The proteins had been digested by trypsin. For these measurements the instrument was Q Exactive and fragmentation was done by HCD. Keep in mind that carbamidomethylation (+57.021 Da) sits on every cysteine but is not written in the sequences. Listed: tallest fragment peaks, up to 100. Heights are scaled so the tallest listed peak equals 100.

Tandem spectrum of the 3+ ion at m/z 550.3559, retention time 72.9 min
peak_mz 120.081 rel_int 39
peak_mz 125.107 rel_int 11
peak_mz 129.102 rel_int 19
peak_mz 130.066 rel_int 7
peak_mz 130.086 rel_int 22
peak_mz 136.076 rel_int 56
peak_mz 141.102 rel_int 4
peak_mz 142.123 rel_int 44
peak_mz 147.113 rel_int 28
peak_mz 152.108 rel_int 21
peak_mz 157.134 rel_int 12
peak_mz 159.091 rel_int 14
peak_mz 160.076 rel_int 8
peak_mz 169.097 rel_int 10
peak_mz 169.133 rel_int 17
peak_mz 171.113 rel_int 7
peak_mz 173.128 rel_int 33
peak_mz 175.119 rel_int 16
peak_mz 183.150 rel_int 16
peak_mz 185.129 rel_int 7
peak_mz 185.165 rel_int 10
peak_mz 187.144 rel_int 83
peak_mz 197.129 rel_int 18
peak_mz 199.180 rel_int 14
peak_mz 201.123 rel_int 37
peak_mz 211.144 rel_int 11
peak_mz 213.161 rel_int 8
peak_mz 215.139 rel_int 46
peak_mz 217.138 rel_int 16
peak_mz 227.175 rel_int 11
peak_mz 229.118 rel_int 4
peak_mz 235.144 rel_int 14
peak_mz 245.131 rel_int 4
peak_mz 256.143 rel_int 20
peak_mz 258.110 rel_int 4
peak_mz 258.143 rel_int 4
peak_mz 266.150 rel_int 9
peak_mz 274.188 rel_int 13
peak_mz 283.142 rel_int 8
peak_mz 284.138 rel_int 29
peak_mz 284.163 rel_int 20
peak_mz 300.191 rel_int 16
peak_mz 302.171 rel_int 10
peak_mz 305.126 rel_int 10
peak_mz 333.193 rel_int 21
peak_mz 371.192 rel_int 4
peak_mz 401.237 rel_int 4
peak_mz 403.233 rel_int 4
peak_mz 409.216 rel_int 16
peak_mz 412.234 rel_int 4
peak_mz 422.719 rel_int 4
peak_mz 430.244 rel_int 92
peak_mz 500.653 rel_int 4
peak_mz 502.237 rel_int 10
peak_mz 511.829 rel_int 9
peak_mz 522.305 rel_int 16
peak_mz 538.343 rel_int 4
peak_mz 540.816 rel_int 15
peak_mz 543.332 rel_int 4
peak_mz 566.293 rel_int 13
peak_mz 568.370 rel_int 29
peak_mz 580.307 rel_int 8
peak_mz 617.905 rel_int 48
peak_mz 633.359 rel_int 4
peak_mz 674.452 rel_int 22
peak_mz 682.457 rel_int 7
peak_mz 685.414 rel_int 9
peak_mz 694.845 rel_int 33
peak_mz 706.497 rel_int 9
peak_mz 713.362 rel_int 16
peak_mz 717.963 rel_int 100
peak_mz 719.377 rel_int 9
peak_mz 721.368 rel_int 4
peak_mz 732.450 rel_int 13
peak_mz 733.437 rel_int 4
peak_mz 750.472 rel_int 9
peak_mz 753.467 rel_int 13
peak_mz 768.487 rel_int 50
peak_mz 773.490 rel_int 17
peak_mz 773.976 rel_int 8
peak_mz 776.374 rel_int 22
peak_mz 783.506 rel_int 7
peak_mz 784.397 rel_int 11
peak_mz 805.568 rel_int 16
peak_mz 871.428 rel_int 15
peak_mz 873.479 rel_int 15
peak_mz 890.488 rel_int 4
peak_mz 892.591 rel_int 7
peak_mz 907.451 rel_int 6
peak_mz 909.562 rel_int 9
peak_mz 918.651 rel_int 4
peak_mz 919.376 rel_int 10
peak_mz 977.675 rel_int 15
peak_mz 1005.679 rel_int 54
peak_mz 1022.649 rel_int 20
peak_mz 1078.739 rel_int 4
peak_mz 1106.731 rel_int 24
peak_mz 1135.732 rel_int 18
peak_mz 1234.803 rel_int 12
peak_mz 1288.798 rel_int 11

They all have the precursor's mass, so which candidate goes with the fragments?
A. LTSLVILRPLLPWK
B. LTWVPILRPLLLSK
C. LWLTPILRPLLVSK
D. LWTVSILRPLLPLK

Answer: A, LTSLVILRPLLPWK.

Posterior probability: 0.99
Annotated peaks:
y(1)-18 129.102
y(1)-17 130.086
y(1) 147.113
imm. W 159.091
int(SL-28) 173.128
int(PL-28) 183.150
int(LV-28) 185.165
a(2) 187.144
b(2)-18 197.129
int(IL-28) 199.180
int(SL) 201.123
int(PL) 211.144
int(LV) 213.161
b(2) 215.139
int(IL) 227.175
int(PW-28) 256.143
int(PW) 284.138
b(3)-18 284.163
int(SLV) 300.191
b(3) 302.171
y(2) 333.193
int(TSLV) 401.237
y(3)-18 412.234
y(3) 430.244
y(8)^2+ 511.829
y(4) 543.332
y(9)^2+ 568.370
y(10)^2+ 617.905
y(11)^2+ 674.452
y(12)^2+ 717.963
y(6) 753.467
y(13)^2+ 768.487
y(7) 909.562
y(8) 1022.649
a(10) 1078.739
b(10) 1106.731
y(9) 1135.732
y(10) 1234.803